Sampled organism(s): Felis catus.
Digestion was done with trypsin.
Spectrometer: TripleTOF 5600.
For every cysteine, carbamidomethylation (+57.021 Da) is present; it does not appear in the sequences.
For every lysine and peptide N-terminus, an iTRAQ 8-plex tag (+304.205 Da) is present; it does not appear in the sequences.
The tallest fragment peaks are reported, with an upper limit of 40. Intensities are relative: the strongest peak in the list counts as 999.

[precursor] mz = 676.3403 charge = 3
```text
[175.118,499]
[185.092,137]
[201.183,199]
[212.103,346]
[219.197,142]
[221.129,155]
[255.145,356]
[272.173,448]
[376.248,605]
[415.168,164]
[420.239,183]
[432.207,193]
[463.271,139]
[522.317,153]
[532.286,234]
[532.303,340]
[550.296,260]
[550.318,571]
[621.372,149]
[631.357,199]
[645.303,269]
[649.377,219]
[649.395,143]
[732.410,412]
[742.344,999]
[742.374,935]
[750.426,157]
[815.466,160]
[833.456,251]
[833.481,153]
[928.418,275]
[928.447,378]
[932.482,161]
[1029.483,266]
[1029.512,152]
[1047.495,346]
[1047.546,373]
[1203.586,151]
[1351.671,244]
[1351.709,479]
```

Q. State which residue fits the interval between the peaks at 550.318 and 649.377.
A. They sit 99.059 apart, and that matches valine (V) (residue mass 99.068).

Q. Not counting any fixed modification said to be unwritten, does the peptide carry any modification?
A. Nope.

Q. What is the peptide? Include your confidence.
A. ASSVTTFTGEPNVCPR (prob. 99%)

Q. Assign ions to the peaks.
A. {"y1": 175.118, "y2": 272.173, "y3": 432.207, "y5": 645.303, "y6": 742.374, "y8": 928.418, "y9": 1029.483, "b1": 376.248, "b3": 550.318, "b4": 649.377, "b5": 750.426, "y2-NH3": 255.145, "y3-NH3": 415.168, "b3-H2O": 532.303, "b5-H2O": 732.410, "b6-H2O": 833.456, "a3": 522.317, "int. PN": 212.103}

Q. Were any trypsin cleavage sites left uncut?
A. Missed cleavages: none.